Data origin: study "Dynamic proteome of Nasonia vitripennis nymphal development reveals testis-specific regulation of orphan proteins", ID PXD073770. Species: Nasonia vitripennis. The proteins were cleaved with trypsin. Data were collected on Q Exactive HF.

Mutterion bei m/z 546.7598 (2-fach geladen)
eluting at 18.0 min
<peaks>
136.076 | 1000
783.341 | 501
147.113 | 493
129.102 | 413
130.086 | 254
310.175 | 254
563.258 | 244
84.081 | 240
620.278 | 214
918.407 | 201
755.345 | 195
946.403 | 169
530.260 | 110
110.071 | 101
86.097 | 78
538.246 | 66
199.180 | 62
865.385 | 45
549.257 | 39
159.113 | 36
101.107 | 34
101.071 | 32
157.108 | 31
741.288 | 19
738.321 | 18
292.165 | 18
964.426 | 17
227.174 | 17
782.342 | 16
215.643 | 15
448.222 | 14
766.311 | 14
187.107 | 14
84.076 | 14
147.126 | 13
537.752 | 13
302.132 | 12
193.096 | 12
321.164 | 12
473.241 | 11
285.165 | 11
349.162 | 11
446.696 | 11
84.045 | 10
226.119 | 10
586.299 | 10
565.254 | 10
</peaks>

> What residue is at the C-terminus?
K (lysine).

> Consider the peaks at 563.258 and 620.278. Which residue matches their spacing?
Peak-to-peak difference 57.020; matches glycine (G), residue mass 57.021.

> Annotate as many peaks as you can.
147.11 = y1, 310.18 = y2, 473.24 = y3, 530.26 = y4, 285.17 = b2, 563.26 = b4, 620.28 = b5, 783.34 = b6, 946.40 = b7, 129.10 = y1-H2O, 130.09 = y1-NH3, 292.17 = y2-H2O, 302.13 = b5-NH3^2, 766.31 = b6-NH3, 755.35 = a6, 918.41 = a7, 537.75 = p-H2O^2, 538.25 = p-NH3^2, 84.05 = Imm-Q-NH3, 84.08 = Imm-K-NH3, 101.07 = Imm-Q, 101.11 = Imm-K, 136.08 = Imm-Y

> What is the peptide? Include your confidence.
RQYDGYYK, probability 99%

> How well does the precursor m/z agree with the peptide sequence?
The m/z should be 546.7591 in theory, so the error is +1.3 ppm.

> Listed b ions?
b2, b4, b5, b6 and b7.